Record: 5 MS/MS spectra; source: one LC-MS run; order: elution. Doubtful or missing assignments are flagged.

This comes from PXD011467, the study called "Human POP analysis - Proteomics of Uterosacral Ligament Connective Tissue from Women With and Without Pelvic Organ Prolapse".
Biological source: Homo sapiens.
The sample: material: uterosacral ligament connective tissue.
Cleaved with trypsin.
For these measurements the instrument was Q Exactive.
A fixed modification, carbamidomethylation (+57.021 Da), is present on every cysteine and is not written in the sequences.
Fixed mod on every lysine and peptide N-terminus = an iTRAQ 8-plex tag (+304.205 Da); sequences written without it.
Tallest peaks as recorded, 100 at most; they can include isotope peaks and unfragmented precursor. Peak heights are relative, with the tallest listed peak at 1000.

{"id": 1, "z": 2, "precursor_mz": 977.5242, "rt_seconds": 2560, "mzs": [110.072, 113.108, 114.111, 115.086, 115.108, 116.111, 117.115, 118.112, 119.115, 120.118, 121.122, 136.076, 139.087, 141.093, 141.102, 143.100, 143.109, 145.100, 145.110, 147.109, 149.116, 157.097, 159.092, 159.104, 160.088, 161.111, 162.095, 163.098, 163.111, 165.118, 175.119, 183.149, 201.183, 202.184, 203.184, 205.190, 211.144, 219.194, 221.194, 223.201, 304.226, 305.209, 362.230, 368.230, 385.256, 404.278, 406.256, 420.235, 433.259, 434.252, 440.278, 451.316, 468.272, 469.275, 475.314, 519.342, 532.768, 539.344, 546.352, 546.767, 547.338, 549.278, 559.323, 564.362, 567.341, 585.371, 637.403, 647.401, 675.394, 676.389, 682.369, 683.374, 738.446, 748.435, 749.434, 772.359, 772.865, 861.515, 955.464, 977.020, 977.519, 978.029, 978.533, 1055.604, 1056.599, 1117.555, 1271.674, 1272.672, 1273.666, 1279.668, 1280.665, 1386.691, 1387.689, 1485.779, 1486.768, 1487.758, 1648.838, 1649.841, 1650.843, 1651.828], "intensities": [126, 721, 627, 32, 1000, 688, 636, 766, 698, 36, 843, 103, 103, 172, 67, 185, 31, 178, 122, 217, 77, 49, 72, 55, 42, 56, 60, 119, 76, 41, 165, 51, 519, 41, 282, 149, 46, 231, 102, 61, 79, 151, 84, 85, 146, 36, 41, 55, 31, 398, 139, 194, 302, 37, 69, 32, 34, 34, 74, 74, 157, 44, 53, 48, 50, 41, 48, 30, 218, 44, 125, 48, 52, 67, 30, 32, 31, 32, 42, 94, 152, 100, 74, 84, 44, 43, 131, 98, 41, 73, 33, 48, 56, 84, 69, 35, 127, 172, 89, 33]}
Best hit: YVDSEGHLYTVPIR as its M+1 isotope
Estimated confidence: 99%
Also possible: none found
Molecular formula: C82[13C]7H137N22[15N]O26 | Calculated mass: 1952.0310 Da | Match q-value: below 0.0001 | Protein's organism: Homo sapiens | Stretches of unproven order: S4-E5, T10-V11, P12-I13
Annotated peaks: y_1 (175.119) | y_3 (385.256) | y_5 (585.371) | y_6 (748.435) | y_7 (861.515) | y_9 (1055.604) | y_11 (1271.674) | y_12 (1386.691) | y_13 (1485.779) | b_1 (468.272) | b_2 (567.341) | b_3 (682.369) | b_6 (955.464) | b_7²⁺ (546.767) | y_3-NH3 (368.230) | a_1 (440.278) | a_2 (539.344) | parent²⁺ (977.020) | imm(H) (110.072) | imm(Y) (136.076) | reporter ion (113.108) | reporter ion (114.111) | reporter ion (115.108) | reporter ion (116.111) | reporter ion (117.115) | reporter ion (118.112) | reporter ion (119.115) | reporter ion (120.118) | reporter ion (121.122) | b_1 isotope (469.275) | b_3 isotope (683.374) | y_6 isotope (749.434) | parent²⁺ isotope (977.519) | parent²⁺ 2nd isotope (978.029) | parent²⁺ 3rd isotope (978.533) | y_9 isotope (1056.599) | y_11 isotope (1272.672) | y_11 2nd isotope (1273.666) | y_12 isotope (1387.689)

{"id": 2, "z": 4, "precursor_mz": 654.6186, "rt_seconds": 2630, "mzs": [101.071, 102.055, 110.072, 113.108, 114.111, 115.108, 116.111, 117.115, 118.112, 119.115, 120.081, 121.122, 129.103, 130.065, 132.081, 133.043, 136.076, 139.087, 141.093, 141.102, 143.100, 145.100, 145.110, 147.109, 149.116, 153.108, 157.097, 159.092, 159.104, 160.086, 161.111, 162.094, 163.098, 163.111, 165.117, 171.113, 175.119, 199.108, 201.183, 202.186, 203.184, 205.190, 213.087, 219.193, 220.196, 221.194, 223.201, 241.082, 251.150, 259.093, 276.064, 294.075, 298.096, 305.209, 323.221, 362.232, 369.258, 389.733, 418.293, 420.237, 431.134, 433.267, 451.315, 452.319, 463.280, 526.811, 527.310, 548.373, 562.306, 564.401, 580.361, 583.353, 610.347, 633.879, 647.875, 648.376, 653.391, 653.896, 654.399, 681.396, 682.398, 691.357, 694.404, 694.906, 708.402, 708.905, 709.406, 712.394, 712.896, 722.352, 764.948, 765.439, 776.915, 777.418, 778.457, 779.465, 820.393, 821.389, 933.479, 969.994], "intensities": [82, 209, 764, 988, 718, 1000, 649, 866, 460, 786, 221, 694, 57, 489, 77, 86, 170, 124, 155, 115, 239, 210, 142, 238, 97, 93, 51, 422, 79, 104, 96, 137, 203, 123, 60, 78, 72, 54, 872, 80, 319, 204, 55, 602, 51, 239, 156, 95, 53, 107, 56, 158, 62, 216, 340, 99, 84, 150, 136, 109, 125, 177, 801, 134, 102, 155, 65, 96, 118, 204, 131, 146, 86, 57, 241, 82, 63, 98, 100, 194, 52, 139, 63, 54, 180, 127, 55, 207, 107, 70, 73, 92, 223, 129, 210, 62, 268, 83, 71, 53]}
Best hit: QEEELQAKDEELLK as its M+1 isotope
Estimated confidence: 75%
Also possible: QEEELQ[Deamidated]AKDEELLK (confidence 10%); other (confidence 15%)
Either deamidation, or the instrument picked a heavier isotope.
Protein's organism: Homo sapiens
Annotated peaks, taking the likeliest candidate: y_1 (451.315) | y_2 (564.401) | b_1 (433.267) | b_2 (562.306) | b_3 (691.357) | b_4 (820.393) | b_5 (933.479) | imm(Q) (101.071) | imm(E) (102.055) | whole tag (305.209) | reporter ion (113.108) | reporter ion (114.111) | reporter ion (115.108) | reporter ion (116.111) | reporter ion (117.115) | reporter ion (118.112) | reporter ion (119.115) | reporter ion (121.122) | y_1 isotope (452.319) | b_4 isotope (821.389)

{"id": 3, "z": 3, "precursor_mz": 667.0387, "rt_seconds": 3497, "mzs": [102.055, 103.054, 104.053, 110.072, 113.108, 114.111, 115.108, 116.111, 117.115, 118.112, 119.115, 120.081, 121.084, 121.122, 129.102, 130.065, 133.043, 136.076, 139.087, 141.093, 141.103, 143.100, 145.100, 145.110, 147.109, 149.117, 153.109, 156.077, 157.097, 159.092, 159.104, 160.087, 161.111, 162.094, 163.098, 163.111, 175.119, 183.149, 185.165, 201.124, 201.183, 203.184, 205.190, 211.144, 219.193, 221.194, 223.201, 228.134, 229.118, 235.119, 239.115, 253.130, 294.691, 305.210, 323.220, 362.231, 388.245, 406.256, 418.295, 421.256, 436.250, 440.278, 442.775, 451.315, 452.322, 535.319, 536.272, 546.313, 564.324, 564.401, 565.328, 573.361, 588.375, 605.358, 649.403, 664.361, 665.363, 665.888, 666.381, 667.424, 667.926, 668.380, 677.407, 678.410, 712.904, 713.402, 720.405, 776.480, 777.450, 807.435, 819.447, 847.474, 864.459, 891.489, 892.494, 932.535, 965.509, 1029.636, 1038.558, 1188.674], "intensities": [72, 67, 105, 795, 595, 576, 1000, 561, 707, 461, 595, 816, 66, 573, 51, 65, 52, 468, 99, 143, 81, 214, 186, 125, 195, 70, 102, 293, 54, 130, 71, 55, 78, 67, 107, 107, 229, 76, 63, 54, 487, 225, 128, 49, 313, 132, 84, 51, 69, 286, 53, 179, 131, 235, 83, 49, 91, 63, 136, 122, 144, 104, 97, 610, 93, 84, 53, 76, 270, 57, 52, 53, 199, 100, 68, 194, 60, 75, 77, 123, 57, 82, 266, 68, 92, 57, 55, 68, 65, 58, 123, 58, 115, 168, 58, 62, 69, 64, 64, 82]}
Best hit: MVEINFLCVHK as its M+1 isotope
Estimated confidence: 99%
Also possible: none found
Molecular formula: C76[13C]14H148N22[15N]2O22S2 | Calculated mass: 1997.1052 Da | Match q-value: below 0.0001 | Stretches of unproven order: C8-V9
Annotated peaks: y_1 (451.315) | y_2 (588.375) | y_2²⁺ (294.691) | y_4 (847.474) | b_1 (436.250) | b_2 (535.319) | b_3 (664.361) | b_4 (777.450) | b_5 (891.489) | b_6 (1038.558) | imm(E) (102.055) | imm(M) (104.053) | imm(H) (110.072) | imm(C(cam)) (133.043) | whole tag (305.210) | reporter ion (113.108) | reporter ion (114.111) | reporter ion (115.108) | reporter ion (116.111) | reporter ion (117.115) | reporter ion (118.112) | reporter ion (119.115) | reporter ion (121.122) | y_1 isotope (452.322) | b_3 isotope (665.363) | b_5 isotope (892.494)

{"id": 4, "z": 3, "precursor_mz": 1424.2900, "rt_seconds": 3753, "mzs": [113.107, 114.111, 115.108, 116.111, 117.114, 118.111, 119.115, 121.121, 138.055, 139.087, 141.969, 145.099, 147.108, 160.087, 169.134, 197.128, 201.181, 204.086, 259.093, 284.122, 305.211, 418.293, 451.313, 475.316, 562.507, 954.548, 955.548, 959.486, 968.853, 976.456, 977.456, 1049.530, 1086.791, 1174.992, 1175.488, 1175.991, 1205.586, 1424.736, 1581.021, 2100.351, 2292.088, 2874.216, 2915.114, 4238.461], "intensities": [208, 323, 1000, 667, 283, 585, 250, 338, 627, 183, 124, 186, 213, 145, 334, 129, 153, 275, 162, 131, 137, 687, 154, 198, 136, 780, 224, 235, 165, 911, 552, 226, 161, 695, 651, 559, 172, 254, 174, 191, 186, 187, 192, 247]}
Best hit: IECQDVLDCADPVTPPGECCPVCSQTPGGGNTNFGR as its M+2 isotope
Estimated confidence: 60%
Also possible: other (confidence 40%)
Annotated peaks: y_10 (976.456) | y_12 (1205.586) | y_22²⁺ (1174.992) | b_1 (418.293) | b_6 (1049.530) | int(ADP) (284.122) | whole tag (305.211) | reporter ion (113.107) | reporter ion (114.111) | reporter ion (115.108) | reporter ion (116.111) | reporter ion (117.114) | reporter ion (118.111) | reporter ion (119.115) | reporter ion (121.121) | y_10 isotope (977.456) | y_22²⁺ isotope (1175.488) | y_22²⁺ 2nd isotope (1175.991)

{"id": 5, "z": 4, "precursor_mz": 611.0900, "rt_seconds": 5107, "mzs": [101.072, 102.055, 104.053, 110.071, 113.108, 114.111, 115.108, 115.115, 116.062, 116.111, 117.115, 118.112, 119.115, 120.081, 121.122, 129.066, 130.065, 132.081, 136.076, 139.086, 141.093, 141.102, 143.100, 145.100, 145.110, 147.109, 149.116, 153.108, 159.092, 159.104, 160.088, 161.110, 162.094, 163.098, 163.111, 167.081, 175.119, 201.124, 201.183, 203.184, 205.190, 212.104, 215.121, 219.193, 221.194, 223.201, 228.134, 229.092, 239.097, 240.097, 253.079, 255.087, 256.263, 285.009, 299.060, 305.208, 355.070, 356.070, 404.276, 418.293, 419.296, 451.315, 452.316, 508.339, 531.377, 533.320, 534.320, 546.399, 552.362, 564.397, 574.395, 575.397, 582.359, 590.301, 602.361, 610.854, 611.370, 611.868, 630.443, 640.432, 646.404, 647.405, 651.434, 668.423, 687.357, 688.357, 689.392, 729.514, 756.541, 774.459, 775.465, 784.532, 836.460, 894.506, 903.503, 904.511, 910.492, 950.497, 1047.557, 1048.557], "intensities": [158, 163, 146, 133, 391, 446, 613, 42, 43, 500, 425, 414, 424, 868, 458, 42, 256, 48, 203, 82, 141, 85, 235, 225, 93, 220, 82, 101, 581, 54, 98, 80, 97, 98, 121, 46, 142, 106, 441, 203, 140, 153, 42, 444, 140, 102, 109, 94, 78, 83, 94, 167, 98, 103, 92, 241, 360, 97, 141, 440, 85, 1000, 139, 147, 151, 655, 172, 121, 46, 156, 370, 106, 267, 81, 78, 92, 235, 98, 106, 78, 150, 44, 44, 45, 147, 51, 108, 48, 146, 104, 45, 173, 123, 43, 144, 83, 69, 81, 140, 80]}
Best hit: LDLQEINNWVQAQ[Deamidated]MK as its M+2 isotope
Estimated confidence: 85%
Also possible: other (confidence 15%)
Molecular formula: C94[13C]14H175N27[15N]2O32S | Calculated mass: 2438.3089 Da | Protein's organism: Homo sapiens | Stretches of unproven order: I6-V10, Q11-Q13
Annotated peaks: y_1 (451.315) | y_2 (582.359) | y_5 (910.492) | b_1 (418.293) | b_2 (533.320) | b_3 (646.404) | b_4 (774.459) | b_5 (903.503) | imm(Q) (101.072) | imm(E) (102.055) | imm(M) (104.053) | imm(W) (159.092) | whole tag (305.208) | reporter ion (113.108) | reporter ion (114.111) | reporter ion (115.108) | reporter ion (115.115) | reporter ion (116.111) | reporter ion (117.115) | reporter ion (118.112) | reporter ion (119.115) | reporter ion (121.122) | b_1 isotope (419.296) | y_1 isotope (452.316) | b_2 isotope (534.320) | b_3 isotope (647.405) | b_4 isotope (775.465) | b_5 isotope (904.511)